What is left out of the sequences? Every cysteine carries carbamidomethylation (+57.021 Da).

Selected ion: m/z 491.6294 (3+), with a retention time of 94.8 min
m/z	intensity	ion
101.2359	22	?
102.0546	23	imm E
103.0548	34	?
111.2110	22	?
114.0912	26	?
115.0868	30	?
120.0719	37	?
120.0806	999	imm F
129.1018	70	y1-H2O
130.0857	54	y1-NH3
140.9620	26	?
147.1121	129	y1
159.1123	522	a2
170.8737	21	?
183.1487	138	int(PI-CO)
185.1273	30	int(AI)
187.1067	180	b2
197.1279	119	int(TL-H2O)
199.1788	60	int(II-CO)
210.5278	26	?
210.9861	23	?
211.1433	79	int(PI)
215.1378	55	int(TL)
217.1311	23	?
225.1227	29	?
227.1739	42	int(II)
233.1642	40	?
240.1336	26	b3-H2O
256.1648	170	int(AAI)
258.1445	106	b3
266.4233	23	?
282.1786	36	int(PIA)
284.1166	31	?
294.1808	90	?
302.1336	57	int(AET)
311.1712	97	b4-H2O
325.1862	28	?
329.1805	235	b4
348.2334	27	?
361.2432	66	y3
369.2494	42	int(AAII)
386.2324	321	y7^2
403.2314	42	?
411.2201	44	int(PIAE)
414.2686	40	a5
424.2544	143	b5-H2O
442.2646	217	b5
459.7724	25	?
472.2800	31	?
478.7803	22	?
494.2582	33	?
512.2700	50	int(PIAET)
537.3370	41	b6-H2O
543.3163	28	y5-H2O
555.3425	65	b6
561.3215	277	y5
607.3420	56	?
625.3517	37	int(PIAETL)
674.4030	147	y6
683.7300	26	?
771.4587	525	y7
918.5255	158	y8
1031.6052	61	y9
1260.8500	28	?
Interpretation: SVAAIIFPIAETLK - confident, 99%
Modified residues: none
Precursor mass error: +0.9 ppm
Backbone bonds with an ion: 10 of 13
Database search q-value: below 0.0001
Order taken from the database: S1-V2, A10-E11, T12-L13

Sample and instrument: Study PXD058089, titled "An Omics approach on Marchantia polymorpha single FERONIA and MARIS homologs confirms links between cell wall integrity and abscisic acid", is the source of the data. Taxonomy: Marchantia polymorpha. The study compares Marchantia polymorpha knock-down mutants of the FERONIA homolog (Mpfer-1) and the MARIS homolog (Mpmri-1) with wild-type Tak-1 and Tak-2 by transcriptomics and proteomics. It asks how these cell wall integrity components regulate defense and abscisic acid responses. Peptides were generated by digestion with trypsin. Acquisition details: instrument Q Exactive Plus, fragmentation HCD.